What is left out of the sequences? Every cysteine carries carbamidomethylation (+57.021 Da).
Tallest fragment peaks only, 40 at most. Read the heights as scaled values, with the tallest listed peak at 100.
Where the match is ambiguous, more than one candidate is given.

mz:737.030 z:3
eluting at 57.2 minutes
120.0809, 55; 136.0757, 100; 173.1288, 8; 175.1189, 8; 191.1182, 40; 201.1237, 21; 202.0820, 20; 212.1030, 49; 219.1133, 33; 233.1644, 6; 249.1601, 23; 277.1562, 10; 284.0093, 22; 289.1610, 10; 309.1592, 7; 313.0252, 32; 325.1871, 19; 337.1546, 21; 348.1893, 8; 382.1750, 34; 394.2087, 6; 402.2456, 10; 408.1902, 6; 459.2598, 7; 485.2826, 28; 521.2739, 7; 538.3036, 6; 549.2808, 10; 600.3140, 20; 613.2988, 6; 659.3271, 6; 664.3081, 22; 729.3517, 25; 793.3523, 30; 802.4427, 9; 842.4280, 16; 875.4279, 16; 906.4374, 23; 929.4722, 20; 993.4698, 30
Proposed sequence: AFYLAYYPNLSLEDM[Oxidation]LNR
Reliability: 0.99
Mods: oxidation on M15 | Monoisotopic mass: 2208.0561 Da | Protein match: Ribokinase (RBKS, Q9H477) | Protein's organism: Homo sapiens | Precursor neutral mass: 2208.068 Da | Order not fixed by the main ion series: A1-F2, L4-Y6, P8-L10
Peaks accounted for: 120.0809 [imm(F)], 136.0757 [imm(Y)], 173.1288 [internal LS-28], 175.1189 [y1], 191.1182 [a2], 201.1237 [internal LS], 212.1030 [internal PN], 219.1133 [b2], 249.1601 [internal YL-28], 277.1562 [internal YL], 289.1610 [y2], 325.1871 [internal PNL], 348.1893 [internal YLA], 382.1750 [b3], 402.2456 [y3], 485.2826 [y4-64], 549.2808 [y4], 600.3140 [y5-64], 659.3271 [y11^2], 664.3081 [y5], 729.3517 [b6], 793.3523 [y6], 906.4374 [y7], 929.4722 [y8-64], 993.4698 [y8]

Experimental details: The sample is from Homo sapiens. Method used for fragmentation: HCD.